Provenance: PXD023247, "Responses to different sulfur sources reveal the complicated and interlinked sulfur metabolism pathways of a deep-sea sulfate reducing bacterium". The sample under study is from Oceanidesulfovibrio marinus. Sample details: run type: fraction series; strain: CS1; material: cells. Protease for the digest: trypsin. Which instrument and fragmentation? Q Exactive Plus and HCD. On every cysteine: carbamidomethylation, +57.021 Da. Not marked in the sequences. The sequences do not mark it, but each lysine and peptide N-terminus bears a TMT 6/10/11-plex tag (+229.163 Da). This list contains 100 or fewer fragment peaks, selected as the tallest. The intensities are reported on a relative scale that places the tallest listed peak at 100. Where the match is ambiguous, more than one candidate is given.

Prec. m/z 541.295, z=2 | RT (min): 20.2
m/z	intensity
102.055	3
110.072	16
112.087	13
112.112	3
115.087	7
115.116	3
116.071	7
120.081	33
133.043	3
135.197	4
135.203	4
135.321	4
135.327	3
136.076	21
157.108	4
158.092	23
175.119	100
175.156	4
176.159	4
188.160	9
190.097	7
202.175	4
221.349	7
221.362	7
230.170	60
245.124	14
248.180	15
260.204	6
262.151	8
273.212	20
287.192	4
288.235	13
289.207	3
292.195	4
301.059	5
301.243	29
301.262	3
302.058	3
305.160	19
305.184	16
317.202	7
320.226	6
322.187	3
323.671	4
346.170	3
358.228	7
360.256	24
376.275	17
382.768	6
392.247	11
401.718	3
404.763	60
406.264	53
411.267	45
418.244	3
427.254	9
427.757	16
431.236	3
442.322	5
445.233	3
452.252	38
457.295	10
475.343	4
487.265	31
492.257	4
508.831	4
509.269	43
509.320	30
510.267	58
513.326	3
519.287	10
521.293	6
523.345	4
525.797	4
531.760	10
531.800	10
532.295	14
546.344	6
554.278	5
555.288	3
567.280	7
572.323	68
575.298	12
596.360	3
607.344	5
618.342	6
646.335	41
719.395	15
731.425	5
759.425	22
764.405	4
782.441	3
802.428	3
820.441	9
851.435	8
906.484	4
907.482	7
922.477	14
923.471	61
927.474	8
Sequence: GAVDFTSR (prob. 0.99)
Modified residues: only the fixed ones
Cleavages seen: 7 of 7
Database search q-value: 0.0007
Source protein: Tripartite tricarboxylate transporter substrate binding protein (DQK91_02585, A0A6P1ZQS4)
Observed mass: 1080.575 Da
Order taken from the database: none
Ions assigned:
112.087 → Imm-R-NH3
120.081 → Imm-F
157.108 → y1-H2O
158.092 → y1-NH3
175.119 → y1
230.170 → tag ion
245.124 → y2-NH3
262.151 → y2
287.192 → b1
346.170 → y3-NH3
358.228 → b2
457.295 → b3
492.257 → y4-H2O
510.267 → y4
532.295 → precursor-H2O++
572.323 → b4
719.395 → b5
802.428 → b6-H2O
820.441 → b6